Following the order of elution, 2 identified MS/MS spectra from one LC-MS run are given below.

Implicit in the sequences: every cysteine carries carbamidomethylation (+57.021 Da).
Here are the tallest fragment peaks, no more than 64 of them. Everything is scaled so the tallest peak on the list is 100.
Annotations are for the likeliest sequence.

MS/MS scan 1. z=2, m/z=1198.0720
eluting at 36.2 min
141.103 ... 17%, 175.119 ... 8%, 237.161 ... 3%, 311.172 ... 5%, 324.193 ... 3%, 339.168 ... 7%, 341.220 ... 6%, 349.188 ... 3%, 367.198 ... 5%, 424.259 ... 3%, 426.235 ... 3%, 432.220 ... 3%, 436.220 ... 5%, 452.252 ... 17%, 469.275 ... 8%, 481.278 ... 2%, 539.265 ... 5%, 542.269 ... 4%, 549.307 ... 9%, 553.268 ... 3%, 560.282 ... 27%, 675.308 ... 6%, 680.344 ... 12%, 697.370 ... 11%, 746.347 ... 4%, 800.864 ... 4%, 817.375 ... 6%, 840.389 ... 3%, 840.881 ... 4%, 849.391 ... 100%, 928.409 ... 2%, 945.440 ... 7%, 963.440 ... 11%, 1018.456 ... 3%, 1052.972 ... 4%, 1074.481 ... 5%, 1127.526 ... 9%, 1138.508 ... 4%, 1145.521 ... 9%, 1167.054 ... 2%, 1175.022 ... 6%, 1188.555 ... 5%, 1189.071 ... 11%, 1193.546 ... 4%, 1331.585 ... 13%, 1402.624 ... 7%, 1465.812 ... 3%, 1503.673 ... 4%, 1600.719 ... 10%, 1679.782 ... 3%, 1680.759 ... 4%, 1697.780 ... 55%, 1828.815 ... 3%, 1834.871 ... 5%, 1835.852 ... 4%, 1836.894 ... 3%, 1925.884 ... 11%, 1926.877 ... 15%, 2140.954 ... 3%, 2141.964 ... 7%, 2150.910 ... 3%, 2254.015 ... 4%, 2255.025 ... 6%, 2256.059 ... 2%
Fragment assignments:
mz,ion
849.391,y16²⁺
1697.780,y16
560.282,y4
452.252,b4-H2O
1926.877,y18 13C
1331.585,y12
680.344,b6-H2O
963.440,y18²⁺
1925.884,y18
1189.071,prec-H2O²⁺
1600.719,y15
549.307,b5-H2O
1127.526,y21²⁺
1145.521,y10
175.119,y1
945.440,y8
1402.624,y13
2141.964,y20 13C
817.375,y7
675.308,y5
1074.481,y9
367.198,internal-PPTA
542.269,y4-H2O
1835.852,b18
800.864,y15²⁺
840.881,y16-NH3²⁺
1503.673,y14
1680.759,y16-NH3
746.347,y6
1828.815,y17
237.161,b2-H2O
2140.954,y20
1679.782,y16-H2O
324.193,b3-H2O
840.389,y16-H2O²⁺
426.235,internal-LSQP
1018.456,y19-H2O²⁺
432.220,y3
928.409,y8-NH3
Match: [+42.0106]-VLSQPMPPTAGEAEQAADQQER
ID confidence: 0.99

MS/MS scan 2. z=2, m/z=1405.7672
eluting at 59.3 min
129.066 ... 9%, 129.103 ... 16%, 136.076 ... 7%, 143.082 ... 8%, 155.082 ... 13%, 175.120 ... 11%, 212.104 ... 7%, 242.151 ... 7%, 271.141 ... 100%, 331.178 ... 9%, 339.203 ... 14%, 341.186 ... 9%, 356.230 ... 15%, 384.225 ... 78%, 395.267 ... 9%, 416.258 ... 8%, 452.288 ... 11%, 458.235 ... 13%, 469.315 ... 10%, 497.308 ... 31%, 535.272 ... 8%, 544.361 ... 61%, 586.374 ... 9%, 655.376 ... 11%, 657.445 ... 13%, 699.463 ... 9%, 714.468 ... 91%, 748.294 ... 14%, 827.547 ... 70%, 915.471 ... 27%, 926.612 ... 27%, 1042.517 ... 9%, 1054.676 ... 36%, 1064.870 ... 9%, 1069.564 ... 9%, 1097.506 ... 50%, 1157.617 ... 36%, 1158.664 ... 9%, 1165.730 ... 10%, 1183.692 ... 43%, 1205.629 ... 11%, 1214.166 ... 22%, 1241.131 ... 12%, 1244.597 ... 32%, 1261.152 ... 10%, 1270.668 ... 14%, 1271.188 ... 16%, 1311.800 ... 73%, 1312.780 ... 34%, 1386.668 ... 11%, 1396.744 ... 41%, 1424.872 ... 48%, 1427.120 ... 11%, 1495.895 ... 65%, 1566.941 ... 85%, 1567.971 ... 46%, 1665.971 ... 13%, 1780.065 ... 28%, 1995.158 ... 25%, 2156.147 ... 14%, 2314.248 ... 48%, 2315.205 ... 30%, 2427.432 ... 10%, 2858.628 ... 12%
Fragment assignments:
mz,ion
271.141,b3
714.468,y7
1566.941,y15
384.225,b4
1311.800,y12
827.547,y8
1495.895,y14
544.361,y5
1424.872,y13
2314.248,y22
1396.744,prec-H2O²⁺
1054.676,y10
1157.617,y22²⁺
1244.597,b12
497.308,b5
1780.065,y17
926.612,y9
1214.166,y23²⁺
129.103,y1-H2O
356.230,a4
2156.147,y20
1665.971,y16
657.445,y6
1386.668,b14
1205.629,y23-NH3²⁺
655.376,b7
469.315,a5
1069.564,y20-H2O²⁺
129.066,internal-GA
143.082,b2
242.151,internal-QL
Match: AAQLIGTCSQ[+0.9840]NVAAIQEQVLGLGALRK
ID confidence: 0.95

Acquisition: The sample analysed here came from Homo sapiens. Proteins were digested with trypsin. Fragmented by HCD.